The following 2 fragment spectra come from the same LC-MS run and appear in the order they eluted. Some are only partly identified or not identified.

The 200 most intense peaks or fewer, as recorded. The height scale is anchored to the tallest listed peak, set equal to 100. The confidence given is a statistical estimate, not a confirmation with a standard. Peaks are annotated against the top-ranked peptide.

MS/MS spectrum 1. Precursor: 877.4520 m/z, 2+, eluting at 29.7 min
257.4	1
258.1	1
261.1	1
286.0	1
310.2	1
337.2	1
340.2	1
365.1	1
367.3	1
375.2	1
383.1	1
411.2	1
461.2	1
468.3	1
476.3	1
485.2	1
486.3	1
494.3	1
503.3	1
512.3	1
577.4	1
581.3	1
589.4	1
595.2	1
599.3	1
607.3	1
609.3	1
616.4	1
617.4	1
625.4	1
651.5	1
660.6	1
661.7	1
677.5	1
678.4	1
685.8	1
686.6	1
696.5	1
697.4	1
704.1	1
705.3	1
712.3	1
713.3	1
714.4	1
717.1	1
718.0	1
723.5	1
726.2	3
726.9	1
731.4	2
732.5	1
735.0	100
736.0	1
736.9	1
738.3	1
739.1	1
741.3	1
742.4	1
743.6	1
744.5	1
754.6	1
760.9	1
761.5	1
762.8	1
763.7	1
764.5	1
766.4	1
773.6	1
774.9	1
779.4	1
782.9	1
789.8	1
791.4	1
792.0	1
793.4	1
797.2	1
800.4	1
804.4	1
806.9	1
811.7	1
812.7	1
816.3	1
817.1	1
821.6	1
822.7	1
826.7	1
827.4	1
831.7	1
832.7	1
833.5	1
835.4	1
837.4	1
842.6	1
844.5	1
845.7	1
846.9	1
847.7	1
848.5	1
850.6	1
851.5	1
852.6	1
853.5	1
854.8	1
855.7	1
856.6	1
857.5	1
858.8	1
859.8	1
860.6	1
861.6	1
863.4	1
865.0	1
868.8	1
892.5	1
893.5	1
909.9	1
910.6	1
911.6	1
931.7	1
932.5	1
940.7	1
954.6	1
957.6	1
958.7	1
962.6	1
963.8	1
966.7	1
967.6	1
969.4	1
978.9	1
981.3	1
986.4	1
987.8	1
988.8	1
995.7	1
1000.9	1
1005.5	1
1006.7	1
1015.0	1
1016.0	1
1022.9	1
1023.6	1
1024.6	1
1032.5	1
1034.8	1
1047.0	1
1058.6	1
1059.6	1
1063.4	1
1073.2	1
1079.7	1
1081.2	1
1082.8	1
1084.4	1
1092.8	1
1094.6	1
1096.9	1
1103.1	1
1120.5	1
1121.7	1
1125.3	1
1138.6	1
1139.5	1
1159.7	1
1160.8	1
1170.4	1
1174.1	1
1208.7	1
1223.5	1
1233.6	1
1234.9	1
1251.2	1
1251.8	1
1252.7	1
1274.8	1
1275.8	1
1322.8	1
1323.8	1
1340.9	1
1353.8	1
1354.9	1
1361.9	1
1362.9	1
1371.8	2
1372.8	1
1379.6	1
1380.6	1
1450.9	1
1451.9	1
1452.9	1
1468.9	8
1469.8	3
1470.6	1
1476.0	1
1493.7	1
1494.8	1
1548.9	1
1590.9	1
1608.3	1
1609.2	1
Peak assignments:
- 731.4: y6
- 1468.9: y13
- 735.0: y13^2
- 726.2: y13-H2O^2
- 732.5: y6 13C
- 1469.8: y13 13C
Candidates:
  (+57.02)-DLPPDTTLLDLQNNK [very low]

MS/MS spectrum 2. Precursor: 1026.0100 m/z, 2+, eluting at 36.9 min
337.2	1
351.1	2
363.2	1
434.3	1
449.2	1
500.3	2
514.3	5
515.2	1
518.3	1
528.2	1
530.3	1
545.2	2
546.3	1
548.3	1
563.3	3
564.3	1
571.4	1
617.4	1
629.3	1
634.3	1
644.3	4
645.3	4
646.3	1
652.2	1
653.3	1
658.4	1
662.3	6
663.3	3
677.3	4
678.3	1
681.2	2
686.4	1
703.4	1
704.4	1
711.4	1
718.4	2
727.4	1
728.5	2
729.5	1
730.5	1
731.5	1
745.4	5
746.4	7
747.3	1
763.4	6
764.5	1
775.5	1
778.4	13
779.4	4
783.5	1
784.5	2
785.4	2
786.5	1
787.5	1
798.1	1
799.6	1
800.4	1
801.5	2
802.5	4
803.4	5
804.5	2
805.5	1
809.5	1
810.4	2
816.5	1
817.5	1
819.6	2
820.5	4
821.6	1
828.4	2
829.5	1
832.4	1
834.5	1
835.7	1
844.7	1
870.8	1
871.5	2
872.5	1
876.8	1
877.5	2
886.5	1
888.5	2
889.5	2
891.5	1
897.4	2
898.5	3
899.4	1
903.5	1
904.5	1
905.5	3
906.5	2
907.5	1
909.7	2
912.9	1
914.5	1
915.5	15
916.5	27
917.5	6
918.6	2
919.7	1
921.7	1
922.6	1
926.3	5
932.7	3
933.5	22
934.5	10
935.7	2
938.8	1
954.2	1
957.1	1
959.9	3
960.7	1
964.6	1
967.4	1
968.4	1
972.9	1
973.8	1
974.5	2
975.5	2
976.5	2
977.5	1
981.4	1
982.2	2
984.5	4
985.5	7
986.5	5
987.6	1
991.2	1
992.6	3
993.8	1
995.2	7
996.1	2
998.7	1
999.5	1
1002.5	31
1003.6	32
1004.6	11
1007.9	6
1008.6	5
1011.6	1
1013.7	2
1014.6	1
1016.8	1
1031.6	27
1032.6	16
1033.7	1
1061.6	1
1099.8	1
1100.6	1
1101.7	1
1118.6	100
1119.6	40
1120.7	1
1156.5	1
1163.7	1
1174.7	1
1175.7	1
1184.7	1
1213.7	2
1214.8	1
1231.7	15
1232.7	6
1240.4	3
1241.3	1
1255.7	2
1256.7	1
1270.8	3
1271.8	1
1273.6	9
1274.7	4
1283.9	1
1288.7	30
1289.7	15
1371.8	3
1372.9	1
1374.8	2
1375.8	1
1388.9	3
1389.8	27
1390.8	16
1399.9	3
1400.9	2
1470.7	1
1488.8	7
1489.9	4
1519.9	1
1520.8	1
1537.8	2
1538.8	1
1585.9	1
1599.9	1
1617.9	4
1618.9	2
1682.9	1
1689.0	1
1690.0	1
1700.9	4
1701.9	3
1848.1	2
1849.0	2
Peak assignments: no assignments
Candidates: not identified

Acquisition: The sample material stems from Homo sapiens. The sample: material: nucleus pulposus tissue; extract: total protein (RIPA and 2% SDS), SDS-PAGE pre-fractionated. Proteolysis was carried out with trypsin. MS2 spectra: CID, acquired on LTQ Orbitrap Velos. The fragment scans are low resolution (about ±0.5 m/z).